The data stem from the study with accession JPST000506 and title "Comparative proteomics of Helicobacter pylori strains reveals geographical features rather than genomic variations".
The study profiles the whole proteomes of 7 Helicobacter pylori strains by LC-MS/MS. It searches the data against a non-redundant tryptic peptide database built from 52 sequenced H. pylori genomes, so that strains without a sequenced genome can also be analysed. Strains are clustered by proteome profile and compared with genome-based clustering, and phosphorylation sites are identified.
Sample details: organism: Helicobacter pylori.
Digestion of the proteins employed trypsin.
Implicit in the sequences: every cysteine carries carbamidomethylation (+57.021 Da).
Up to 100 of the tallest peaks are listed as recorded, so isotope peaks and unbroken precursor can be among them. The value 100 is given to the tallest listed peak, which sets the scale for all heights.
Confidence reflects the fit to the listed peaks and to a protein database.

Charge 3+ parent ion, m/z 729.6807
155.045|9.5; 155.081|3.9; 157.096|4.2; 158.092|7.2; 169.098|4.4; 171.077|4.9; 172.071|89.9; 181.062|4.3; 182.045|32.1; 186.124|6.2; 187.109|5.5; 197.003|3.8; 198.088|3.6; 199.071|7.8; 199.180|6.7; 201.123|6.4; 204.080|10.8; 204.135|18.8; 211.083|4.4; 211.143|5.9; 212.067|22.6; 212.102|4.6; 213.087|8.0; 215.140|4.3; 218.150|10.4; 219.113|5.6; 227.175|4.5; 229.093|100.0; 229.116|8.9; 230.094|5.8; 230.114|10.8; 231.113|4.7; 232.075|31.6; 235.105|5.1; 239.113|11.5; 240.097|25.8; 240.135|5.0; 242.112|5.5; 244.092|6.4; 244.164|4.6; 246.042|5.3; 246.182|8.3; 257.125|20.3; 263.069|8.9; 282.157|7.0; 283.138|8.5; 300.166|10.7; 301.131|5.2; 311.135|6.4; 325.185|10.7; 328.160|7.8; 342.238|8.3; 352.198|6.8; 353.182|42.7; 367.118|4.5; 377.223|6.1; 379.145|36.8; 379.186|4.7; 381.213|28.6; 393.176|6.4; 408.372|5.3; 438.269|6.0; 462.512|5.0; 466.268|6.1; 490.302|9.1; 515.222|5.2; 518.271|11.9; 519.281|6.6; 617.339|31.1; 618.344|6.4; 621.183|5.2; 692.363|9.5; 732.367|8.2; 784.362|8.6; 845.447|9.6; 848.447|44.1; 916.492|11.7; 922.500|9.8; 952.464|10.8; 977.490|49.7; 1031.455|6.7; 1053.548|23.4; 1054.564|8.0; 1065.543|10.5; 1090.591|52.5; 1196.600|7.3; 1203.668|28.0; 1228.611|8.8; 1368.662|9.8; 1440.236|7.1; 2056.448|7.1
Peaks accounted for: 155.05 b2-NH3 | 172.07 b2 | 201.12 y2-NH3 | 211.08 b3-H2O | 212.07 b3-NH3 | 218.15 y2 | 229.09 b3 | 230.09 b3 13C | 300.17 a4 | 311.14 b4-NH3 | 328.16 b4 | 379.15 int(CAF) | 381.21 y3 | 515.22 int(DVHY) | 518.27 y4 | 519.28 y4 13C | 617.34 y5 | 618.34 y5 13C | 732.37 y6 | 845.45 y7 | 916.49 y8 | 1053.55 y9 | 1054.56 y9 13C | 1368.66 y12
Best candidate: NGGVCAFIDAEHALDVHYAK
Match confidence: 99%
Mods: only the fixed ones | Precursor error: -0.6 ppm | Bonds covered: 12 of 19 | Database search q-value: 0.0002 | Order not shown by the fragments: N1-G2, C5-I8, D9-E11, A19-K20